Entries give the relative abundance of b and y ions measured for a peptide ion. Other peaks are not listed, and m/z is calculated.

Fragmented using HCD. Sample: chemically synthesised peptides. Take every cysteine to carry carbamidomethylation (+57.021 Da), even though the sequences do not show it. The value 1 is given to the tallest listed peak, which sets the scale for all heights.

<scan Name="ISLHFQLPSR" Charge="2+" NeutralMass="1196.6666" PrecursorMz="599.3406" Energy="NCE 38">
<masses>747.415 442.741 600.346 175.119 884.474 359.204 201.123 472.288 542.799 726.393 451.266 1084.590 499.283 997.558 262.151 598.335</masses>
<heights>1.00 0.48 0.37 0.37 0.33 0.25 0.15 0.15 0.09 0.05 0.05 0.04 0.04 0.04 0.02 0.02</heights>
<ion>"y6" "y7^2" "y5" "y1" "y7" "y3" "b2" "y4" "y9^2" "b6" "b4" "y9" "y8^2" "y8" "y2" "b5"</ion>
</scan>

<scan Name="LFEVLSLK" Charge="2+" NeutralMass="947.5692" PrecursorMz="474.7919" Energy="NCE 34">
<masses>688.424 835.492 347.229 559.381 460.313 261.160 260.197 147.113 390.202 489.271 418.250</masses>
<heights>1.00 0.53 0.41 0.34 0.30 0.29 0.18 0.16 0.07 0.04 0.02</heights>
<ion>"y6" "y7" "y3" "y5" "y4" "b2" "y2" "y1" "b3" "b4" "y7^2"</ion>
</scan>

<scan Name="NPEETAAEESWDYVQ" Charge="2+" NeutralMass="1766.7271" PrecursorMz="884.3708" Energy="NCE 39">
<masses>147.076 246.145 212.103 470.188 642.273 713.310 842.353 571.236 341.146</masses>
<heights>1.00 0.18 0.14 0.13 0.11 0.10 0.10 0.10 0.09</heights>
<ion>"y1" "y2" "b2" "b4" "b6" "b7" "b8" "b5" "b3"</ion>
</scan>

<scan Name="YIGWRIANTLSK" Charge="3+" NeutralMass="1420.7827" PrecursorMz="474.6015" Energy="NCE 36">
<masses>234.145 573.325 147.113 629.867 347.229 277.155 746.441 633.357 448.277 562.320 544.814 451.775 334.176 902.542</masses>
<heights>1.00 0.75 0.46 0.17 0.13 0.10 0.07 0.07 0.06 0.05 0.04 0.02 0.01 0.01</heights>
<ion>"y2" "y10^2" "y1" "y11^2" "y3" "b2" "y7" "y6" "y4" "y5" "y9^2" "y8^2" "b3" "y8"</ion>
</scan>

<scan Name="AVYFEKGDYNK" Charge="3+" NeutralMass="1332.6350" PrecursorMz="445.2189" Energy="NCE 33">
<masses>596.267 724.362 147.113 853.405 424.219 500.740 171.113 261.156 582.272 1000.473 362.685 539.246 427.206 481.245 594.272 334.176 1163.537</masses>
<heights>1.00 0.68 0.56 0.54 0.51 0.51 0.48 0.42 0.29 0.26 0.14 0.14 0.08 0.03 0.03 0.02 0.02</heights>
<ion>"y5" "y6" "y1" "y7" "y3" "y8^2" "b2" "y2" "y9^2" "y8" "y6^2" "y4" "y7^2" "b4" "b10^2" "b3" "y9"</ion>
</scan>

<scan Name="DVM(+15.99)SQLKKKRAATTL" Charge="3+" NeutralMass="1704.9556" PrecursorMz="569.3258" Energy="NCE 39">
<masses>672.920 746.437 132.102 215.103 888.562 760.468 233.150 1016.657 632.373 362.138 508.832 1129.742 565.374 737.414 629.404 787.938 444.785 686.890</masses>
<heights>1.00 0.99 0.97 0.74 0.74 0.61 0.48 0.41 0.36 0.35 0.23 0.21 0.18 0.18 0.14 0.08 0.07 0.04</heights>
<ion>"y12^2" "y13^2" "y1" "b2" "y8" "y7" "y2" "y9" "y6" "b3" "y9^2" "y10" "y10^2" "b13^2" "y11^2" "b14^2" "y8^2" "b12^2"</ion>
</scan>